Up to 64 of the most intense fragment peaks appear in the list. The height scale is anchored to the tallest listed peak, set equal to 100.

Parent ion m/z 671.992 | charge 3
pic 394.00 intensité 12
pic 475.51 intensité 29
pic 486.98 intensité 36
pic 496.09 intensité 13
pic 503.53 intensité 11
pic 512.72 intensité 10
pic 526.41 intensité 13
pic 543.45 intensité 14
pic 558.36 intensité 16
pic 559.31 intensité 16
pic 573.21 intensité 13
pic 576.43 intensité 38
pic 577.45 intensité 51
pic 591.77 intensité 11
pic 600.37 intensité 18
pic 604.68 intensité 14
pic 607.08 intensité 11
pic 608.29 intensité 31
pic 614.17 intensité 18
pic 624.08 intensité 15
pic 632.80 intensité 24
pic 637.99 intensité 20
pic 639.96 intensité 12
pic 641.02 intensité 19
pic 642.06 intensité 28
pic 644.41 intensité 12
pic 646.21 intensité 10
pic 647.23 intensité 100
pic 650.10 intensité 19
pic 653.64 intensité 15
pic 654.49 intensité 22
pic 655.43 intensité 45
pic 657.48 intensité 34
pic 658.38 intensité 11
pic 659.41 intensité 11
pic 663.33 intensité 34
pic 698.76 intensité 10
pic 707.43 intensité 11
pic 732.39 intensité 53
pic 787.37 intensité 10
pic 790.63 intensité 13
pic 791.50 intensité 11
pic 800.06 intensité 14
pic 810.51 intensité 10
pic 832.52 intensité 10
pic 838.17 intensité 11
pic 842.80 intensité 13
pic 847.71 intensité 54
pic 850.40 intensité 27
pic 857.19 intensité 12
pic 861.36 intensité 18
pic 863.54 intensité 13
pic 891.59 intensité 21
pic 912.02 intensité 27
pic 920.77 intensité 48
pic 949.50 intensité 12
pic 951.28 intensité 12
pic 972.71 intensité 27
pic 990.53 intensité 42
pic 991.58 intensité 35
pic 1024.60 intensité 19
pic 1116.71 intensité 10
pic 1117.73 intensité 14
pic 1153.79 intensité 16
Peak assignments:
y5	503.53
y8	732.39
y10	1024.60
b5	576.43
b8	891.59
b9	990.53
b9 2+	496.09
b10 2+	577.45
b11 2+	642.06
b15 2+	800.06
b17 2+	920.77
y6-H2O	600.37
b5-H2O	558.36
b6-H2O	657.48
b9-H2O 2+	486.98
b16-H2O 2+	847.71
a8	863.54
Suggested sequence: FVSEIVDTVYEGGDSIQVG
Est. probability: 90%
Not ruled out: none
Modifications: none | Elemental formula: C89H136N20O33 | Calculated mass: 2012.9579 Da | Intensity explained: 37% | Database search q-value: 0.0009 | Precursor neutral mass: 2012.954 Da | Cleavage: one end was not made by the enzyme

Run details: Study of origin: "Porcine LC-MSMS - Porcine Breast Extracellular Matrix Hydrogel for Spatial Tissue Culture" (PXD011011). The biological source of the sample is Sus scrofa domesticus. Conditions of this sample: material: decellularized breast fatty tissue extracellular matrix. Protease for the digest: trypsin. The instrument was LTQ Orbitrap Elite. MS2 resolution: low (0.5 m/z tolerance).